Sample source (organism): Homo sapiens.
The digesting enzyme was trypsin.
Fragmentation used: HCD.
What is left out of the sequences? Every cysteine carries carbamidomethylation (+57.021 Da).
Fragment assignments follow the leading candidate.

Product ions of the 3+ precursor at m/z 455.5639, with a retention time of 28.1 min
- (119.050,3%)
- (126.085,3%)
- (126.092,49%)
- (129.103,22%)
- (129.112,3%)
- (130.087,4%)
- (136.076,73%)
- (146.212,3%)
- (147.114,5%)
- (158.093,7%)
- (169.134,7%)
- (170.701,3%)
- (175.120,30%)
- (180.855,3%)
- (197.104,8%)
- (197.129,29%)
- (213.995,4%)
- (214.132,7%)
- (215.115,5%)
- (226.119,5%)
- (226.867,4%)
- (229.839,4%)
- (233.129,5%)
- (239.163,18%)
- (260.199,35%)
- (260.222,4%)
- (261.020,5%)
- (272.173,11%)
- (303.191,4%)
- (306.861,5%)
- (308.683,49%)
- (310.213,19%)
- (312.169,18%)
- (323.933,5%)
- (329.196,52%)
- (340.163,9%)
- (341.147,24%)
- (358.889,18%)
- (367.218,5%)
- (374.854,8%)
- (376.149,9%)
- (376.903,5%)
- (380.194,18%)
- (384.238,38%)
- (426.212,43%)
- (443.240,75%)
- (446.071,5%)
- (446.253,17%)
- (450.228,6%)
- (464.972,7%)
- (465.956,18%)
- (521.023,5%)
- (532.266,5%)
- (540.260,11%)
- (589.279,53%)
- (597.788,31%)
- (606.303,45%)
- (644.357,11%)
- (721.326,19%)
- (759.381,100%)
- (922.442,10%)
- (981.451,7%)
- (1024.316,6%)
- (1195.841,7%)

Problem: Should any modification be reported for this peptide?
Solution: Yes. To report: acetylation on the N-terminus.

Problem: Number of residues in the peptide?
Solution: Peptide length = 11 residues.

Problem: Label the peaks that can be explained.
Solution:
- 175.120: y1 +R
- 272.173: y2 +P
- 329.196: y3 +G
- 443.240: y4 +N
- 606.303: y5 +Y
- 721.326: y6 +D
- 981.451: y8 +PY
- 597.788: y10 2+ +GR
- 384.238: b3 +(+42.01)-KGR
- 644.357: b5 +PY
- 759.381: b6 +D
- 380.194: b6 2+
- 922.442: b7 +Y
- 158.093: y1-NH3
- 312.169: y3-NH3
- 426.212: y4-NH3
- 589.279: y5-NH3
- 214.132: int. GR
- 136.076: immonium Y

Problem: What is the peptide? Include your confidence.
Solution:
1) (+42.01)-KGRPYDYNGPR (confidence 0.99)

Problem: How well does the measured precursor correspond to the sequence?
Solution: Theory gives m/z 455.5617; the error is then +4.8 ppm.

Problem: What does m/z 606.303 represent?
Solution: m/z 606.303 represents y5, namely the last 5 residues (YNGPR), charge 1+.

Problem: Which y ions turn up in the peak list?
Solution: y1, y2, y3, y4, y5, y6, y8 and y10.